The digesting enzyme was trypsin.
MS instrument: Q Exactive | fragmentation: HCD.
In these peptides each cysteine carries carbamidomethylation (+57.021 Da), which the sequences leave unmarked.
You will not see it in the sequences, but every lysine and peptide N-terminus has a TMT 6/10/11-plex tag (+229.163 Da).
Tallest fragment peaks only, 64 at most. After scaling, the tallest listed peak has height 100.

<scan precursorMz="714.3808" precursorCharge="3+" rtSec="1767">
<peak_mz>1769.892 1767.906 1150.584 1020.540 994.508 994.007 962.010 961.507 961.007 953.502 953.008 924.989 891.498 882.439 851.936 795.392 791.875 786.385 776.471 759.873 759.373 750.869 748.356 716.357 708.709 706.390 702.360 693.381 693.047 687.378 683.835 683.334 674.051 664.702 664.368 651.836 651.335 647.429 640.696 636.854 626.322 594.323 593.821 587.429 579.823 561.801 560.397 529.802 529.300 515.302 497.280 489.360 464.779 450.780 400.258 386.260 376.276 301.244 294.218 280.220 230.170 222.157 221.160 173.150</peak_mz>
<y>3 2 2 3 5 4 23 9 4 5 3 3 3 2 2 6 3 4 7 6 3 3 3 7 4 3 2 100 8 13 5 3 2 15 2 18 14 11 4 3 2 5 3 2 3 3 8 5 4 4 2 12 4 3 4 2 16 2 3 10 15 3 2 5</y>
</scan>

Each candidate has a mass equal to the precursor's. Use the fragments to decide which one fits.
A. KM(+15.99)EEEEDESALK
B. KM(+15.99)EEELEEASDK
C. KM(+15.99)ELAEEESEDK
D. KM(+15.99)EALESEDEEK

KM(+15.99)EEEEDESALK, listed as A. The matched b and y ions number 10 for A, 4 for B, 3 for C and 3 for D.

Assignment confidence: 99%
What each peak is: 376.276: y1 | 489.360: y2 | 560.397: y3 | 647.429: y4 | 776.471: y5 | 891.498: y6 | 1020.540: y7 | 587.429: b1 | 294.218: b1++ | 683.334: b7++ | 693.047: parent-CH4SO+++ | 708.709: parent-NH3+++ | 230.170: intact tag | 683.835: b7++ 13C